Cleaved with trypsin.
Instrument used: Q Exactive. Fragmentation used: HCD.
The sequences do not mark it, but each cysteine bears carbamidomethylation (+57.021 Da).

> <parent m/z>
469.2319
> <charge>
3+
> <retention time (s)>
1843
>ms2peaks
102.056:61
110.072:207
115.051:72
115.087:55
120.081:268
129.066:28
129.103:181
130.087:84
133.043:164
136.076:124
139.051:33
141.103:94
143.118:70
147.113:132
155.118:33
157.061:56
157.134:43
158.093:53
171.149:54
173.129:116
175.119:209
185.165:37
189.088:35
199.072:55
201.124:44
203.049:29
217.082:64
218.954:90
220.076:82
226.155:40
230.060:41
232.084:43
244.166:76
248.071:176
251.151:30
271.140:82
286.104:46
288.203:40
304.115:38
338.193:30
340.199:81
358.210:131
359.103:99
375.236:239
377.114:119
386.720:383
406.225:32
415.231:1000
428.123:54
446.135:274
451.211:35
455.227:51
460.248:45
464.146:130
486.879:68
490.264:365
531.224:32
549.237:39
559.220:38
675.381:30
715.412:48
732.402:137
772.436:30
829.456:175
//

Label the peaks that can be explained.
ion	m/z
y1	175.119
y2	288.203
y3	375.236
y4	490.264
y5	732.402
y6	829.456
y6^2+	415.231
b2	248.071
b3	377.114
b4	464.146
y1-NH3	158.093
y3-NH3	358.210
y6-H2O^2+	406.225
b2-H2O	230.060
b3-H2O	359.103
b4-H2O	446.135
b5-H2O	559.220
a1	133.043
a2	220.076
internal SI-CO	173.129
internal SE-CO	189.088
internal SE-H2O	199.072
internal SI	201.124
internal SE	217.082
internal SES-H2O	286.104
internal SES	304.115
internal PK[+114.0429]	340.199
internal PK[+114.0429]D	455.227
E immonium	102.056

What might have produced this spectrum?
CSESIPK[+114.0429]DSLR
How sure: confident

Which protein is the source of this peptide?
Poly [ADP-ribose] polymerase 1 (PARP1, P09874), residues 24 to 34.

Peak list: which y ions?
y1, y2, y3, y4, y5 and y6.